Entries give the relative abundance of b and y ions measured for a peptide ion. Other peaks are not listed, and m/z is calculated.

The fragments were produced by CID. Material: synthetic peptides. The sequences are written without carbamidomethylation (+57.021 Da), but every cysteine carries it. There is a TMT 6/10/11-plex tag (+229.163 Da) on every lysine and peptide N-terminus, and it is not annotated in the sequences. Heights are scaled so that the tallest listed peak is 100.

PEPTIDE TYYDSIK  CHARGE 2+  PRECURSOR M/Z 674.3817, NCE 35
331.218	12	b1
376.276	26	y1
489.360	7	y2
494.281	13	b2
576.392	100	y3
657.345	11	b3
691.419	13	y4
772.371	98	b4
854.482	18	y5
859.404	11	b5
972.488	10	b6
1017.545	21	y6

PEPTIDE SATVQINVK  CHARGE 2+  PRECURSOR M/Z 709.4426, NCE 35
317.202	19	b1
376.276	73	y1
388.239	34	b2
475.344	46	y2
489.287	55	b3
588.355	62	b4
589.387	100	y3
702.471	46	y4
716.414	53	b5
829.498	45	b6
830.530	74	y5
929.598	41	y6
943.541	35	b7
1030.646	42	y7
1042.609	45	b8
1101.683	18	y8

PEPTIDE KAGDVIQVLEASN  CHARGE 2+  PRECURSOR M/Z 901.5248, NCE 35
521.837	18	b6++
533.257	3	y5
585.866	55	b7++
632.325	2	y6
635.400	73	b8++
658.465	3	b2
691.942	48	b9++
715.487	2	b3
756.464	100	b10++
760.384	3	y7
791.982	58	b11++
830.514	33	b4
835.498	28	b12++
929.582	13	b5
1042.666	28	b6
1170.725	18	b7
1269.793	22	b8
1382.877	8	b9
1511.920	2	b10

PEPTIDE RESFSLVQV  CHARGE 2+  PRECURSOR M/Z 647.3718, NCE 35
246.145	4	y2
345.213	1	y3
386.271	10	b1
418.727	11	b5++
458.297	1	y4
475.269	23	b6++
515.314	6	b2
524.803	41	b7++
588.832	100	b8++
602.346	1	b3
749.414	4	b4
836.446	4	b5
949.530	21	b6
1048.599	46	b7
1176.657	1	b8

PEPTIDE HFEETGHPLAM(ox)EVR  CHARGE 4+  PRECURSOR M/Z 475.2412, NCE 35
175.119	2	y1
184.118	1	b1++
257.652	4	b2++
274.187	6	y2
322.174	24	b3++
342.511	2	y9+++
356.508	8	b7+++
367.229	33	b1
376.194	2	y10+++
386.695	11	b4++
388.859	4	b8+++
403.230	3	y3
416.223	100	y7++
419.208	2	y11+++
426.554	19	b9+++
437.219	4	b5++
450.233	16	b10+++
462.222	3	y12+++
465.730	7	b6++
484.753	2	y8++
499.245	8	b11+++
511.245	22	y13+++
513.263	6	y9++
514.298	8	b2
534.259	48	b7++
542.259	8	b12+++
550.265	12	y4
563.787	13	y10++
575.282	2	b13+++
621.302	34	y5
628.309	34	y11++
639.327	2	b9++
643.340	3	b3
674.846	3	b10++
692.830	13	y12++
734.387	6	y6
748.364	3	b11++
766.364	2	y13++
772.383	2	b4
812.885	3	b12++
831.439	10	y7
873.430	3	b5
930.452	16	b6

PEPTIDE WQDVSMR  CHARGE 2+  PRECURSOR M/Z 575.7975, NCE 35
175.119	4	y1
306.159	2	y2
393.191	3	y3
416.250	6	b1
492.260	100	y4
544.308	7	b2
607.287	3	y5
659.335	99	b3
735.345	8	y6
758.403	12	b4
845.435	12	b5
976.476	8	b6

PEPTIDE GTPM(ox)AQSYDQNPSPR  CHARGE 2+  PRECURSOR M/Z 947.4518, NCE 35
388.239	12	b2
698.358	100	y6
1063.480	12	y9
1196.546	50	b9
1506.664	12	y13

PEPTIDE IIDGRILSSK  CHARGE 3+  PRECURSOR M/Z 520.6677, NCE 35
343.254	5	b1
376.276	3	y1
392.748	11	b5++
449.290	3	b6++
456.338	4	b2
463.308	6	y2
495.319	100	y7++
505.832	6	b7++
549.348	2	b8++
550.340	10	y3
552.832	6	y8++
571.365	36	b3
592.864	1	b9++
609.374	5	y9++
628.387	1	b4
663.424	5	y4
776.508	5	y5